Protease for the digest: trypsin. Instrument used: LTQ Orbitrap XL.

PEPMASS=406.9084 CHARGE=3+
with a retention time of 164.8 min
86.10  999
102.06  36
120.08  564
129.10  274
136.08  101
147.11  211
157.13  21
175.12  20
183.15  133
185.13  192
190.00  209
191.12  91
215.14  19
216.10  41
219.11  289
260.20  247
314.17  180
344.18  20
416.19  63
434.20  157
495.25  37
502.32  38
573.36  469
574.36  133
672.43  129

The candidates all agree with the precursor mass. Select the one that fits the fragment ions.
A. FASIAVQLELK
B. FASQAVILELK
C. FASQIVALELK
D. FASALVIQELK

(C)
A count of matched b and y ions gives 4 for A, 5 for B, 7 for C and 3 for D.

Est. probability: 0.99
Fragment ions: L/I immonium at 86.10, F immonium at 120.08, y5 at 573.36, b2 at 219.11, y1-18 at 129.10, y2 at 260.20, y1 at 147.11, AL internal at 185.13, ALE internal at 314.17, b4 at 434.20, y6 at 672.43, a2 at 191.12, b4-18 at 416.19, SQ internal at 216.10, y4 at 502.32, E immonium at 102.06, AL-28 internal at 157.13